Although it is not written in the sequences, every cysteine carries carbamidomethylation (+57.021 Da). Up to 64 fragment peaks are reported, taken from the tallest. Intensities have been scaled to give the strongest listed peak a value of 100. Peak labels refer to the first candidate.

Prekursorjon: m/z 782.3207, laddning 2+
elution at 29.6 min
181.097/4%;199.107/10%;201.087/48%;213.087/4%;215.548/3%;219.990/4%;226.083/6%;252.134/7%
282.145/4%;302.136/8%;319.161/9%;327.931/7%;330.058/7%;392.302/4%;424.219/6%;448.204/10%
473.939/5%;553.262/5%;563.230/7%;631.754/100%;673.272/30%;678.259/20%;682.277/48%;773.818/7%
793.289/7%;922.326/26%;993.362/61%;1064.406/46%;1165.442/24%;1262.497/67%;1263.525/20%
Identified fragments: 319.161 [y3]; 448.204 [y4]; 563.230 [y5]; 678.259 [y6]; 793.289 [y7]; 922.326 [y8]; 993.362 [y9]; 1064.406 [y10]; 1165.442 [y11]; 1262.497 [y12]; 631.754 [y12(2+)]; 682.277 [y13(2+)]; 201.087 [b2]; 302.136 [b3]; 673.272 [y13-18(2+)]; 553.262 [b6-18]; 181.097 [int. TP-18]; 199.107 [int. TP]
Peptide call: AETPTAAEDDN(deam)EGDK (confidence 0.99)
Mods: deamidation on N11
Share of listed intensity explained: 86%
Backbone bonds with an ion: 11 of 14
From protein: Eukaryotic translation initiation factor 5B (EIF5B, O60841)
Residues: 299-313
Measured neutral mass: 1562.627 Da
Order not shown by the fragments: A1-E2, G13-K15

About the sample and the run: The sample originates from Homo sapiens. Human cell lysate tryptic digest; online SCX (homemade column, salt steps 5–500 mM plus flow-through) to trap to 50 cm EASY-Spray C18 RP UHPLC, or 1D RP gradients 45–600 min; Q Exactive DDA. Conditions of this sample: run type: fraction series; material: cell lysate tryptic digest; method: 2D SCX-RP UHPLC-MS/MS, long gradients; fraction: SCX 5 mM salt step. Proteins were subjected to digestion with trypsin. The fragments were produced by HCD.